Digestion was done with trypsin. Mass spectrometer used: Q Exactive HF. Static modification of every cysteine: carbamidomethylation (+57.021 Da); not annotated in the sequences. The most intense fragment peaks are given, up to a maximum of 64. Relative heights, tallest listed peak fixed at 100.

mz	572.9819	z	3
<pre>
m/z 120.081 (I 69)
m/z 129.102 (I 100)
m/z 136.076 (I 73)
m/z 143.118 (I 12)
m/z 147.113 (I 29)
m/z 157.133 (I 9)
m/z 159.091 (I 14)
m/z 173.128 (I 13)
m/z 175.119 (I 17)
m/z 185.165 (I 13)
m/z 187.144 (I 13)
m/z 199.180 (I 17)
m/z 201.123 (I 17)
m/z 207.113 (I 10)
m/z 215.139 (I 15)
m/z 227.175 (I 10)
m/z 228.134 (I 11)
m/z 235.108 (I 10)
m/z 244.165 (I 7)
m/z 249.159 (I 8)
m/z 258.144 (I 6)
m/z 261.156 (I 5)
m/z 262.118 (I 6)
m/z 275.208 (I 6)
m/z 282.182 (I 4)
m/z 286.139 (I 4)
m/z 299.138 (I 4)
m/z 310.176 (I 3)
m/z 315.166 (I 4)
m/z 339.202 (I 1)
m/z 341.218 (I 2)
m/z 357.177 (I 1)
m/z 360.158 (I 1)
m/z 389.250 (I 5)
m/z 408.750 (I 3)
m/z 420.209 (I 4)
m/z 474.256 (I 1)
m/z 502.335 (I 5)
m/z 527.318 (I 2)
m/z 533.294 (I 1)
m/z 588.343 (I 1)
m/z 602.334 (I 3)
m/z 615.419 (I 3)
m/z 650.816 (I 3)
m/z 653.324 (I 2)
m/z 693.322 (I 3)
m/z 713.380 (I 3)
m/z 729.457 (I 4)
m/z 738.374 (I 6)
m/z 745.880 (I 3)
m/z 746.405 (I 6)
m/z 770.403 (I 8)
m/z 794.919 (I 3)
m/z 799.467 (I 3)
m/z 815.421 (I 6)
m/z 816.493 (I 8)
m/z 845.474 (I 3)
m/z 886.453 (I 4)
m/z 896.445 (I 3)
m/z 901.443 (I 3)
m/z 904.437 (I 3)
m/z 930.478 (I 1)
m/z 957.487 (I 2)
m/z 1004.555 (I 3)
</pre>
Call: KLGLDADGMSNLLNKK (very strong, 99%)
Modified residues: none
Matched intensity: 32%
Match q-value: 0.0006
Order taken from the database: G3-L4, A6-D7
Ions assigned: y1-18 = 129.10, y1 = 147.11, y2 = 275.21, b3-17 = 282.18, y3 = 389.25, y7^2 = 408.75, y4 = 502.34, b5 = 527.32, y5 = 615.42, y12^2 = 653.32, b7 = 713.38, y6 = 729.46, y14^2 = 738.37, b8 = 770.40, y15^2 = 794.92, y7-17 = 799.47, y7 = 816.49, b9 = 901.44, y9 = 1004.56